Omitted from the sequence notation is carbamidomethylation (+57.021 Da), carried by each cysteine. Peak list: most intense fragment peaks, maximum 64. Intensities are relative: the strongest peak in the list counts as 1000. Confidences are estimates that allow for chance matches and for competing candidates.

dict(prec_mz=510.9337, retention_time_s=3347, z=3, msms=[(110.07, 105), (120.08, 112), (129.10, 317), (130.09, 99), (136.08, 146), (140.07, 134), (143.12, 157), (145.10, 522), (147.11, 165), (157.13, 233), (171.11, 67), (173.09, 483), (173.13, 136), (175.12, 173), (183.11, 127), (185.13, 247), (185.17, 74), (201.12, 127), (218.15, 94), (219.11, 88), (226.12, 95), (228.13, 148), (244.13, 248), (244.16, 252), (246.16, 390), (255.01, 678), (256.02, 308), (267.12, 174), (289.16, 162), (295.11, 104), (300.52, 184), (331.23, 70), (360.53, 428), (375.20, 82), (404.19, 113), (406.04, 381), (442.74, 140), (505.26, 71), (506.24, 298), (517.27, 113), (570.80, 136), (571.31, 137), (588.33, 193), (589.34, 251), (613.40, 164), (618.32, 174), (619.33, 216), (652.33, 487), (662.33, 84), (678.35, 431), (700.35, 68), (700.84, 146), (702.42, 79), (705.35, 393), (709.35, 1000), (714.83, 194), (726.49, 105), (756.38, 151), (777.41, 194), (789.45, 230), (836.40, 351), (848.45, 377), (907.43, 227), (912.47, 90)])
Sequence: INYLRDHLMEAR
Estimated probability: 99%
Chemical formula: C66H107N21O19S | Theoretical neutral mass: 1529.7773 Da | Explained intensity: 27% | Species: Bacillus atrophaeus | Observed mass: 1529.779 Da
Peak annotations: 709.35 = y11++ | 652.33 = y10++ | 246.16 = y2 | 506.24 = y4 | 619.33 = y5 | 175.12 = y1 | 756.38 = y6 | 228.13 = b2 | 136.08 = immonium Y | 700.84 = y11-NH3++ | 570.80 = y9++ | 110.07 = immonium H | 912.47 = b7 | 375.20 = y3 | 505.26 = p-NH3+++ | 700.35 = y11-H2O++

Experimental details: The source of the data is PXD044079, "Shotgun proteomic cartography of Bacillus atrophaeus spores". organism=Bacillus atrophaeus ATCC 9372. Conditions of this sample: strain: ATCC 9372; material: spores; extract: SDS-PAGE single band, trypsin digest. Proteolysis: trypsin. Source instrument: Q Exactive HF.